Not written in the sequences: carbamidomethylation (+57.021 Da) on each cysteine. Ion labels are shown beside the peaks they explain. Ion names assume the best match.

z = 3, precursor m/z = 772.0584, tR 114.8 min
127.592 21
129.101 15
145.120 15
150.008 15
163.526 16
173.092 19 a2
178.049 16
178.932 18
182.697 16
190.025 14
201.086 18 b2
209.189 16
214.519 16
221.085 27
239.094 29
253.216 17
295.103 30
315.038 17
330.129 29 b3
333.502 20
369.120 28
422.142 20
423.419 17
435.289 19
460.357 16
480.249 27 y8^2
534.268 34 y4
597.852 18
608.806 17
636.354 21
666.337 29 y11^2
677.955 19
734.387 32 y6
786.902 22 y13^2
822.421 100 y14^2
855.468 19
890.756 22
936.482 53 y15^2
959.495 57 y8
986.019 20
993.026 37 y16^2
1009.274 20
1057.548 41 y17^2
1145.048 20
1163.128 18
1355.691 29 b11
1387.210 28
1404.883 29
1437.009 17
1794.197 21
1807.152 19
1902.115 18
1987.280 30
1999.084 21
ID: AEELK[+100.0160]AQLEKDPQSLPFDR
P(correct): 99%
PTMs: succinylation on K5; Monoisotopic mass: 2313.1489 Da; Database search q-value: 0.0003; Source protein: Alanine aminotransferase, mitochondrial (ALT1, P52893); Protein positions: 135-153; Measured neutral mass: 2313.153 Da; Residues whose order the peaks leave open: A1-E2, Q7-L8, E9-D11, P12-Q13, S14-L15, P16-R19

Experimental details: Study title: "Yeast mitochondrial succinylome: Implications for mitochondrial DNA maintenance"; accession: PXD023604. Species of origin: Saccharomyces cerevisiae. The study maps lysine succinylation of proteins in purified mitochondria of Saccharomyces cerevisiae. Mitoplasts from wild type and an LSC1 deletion strain (succinyl-CoA ligase subunit) were analysed in biological triplicates, with anti-succinyllysine enrichment and a protein background aliquot. Mitoplast proteins acetone-precipitated, reduced, alkylated, trypsin-digested, oxidised with H2O2, C18 SPE; 5% kept for protein background, 95% enriched with anti-succinyllysine antibody resin; LC-MS/MS on LTQ Orbitrap Elite. Recorded for this sample: material: mitochondria (mitoplasts); genotype: wild type; extract: anti-succinyllysine enrichment. Protease used: trypsin. Which instrument and fragmentation? LTQ Orbitrap Elite and HCD.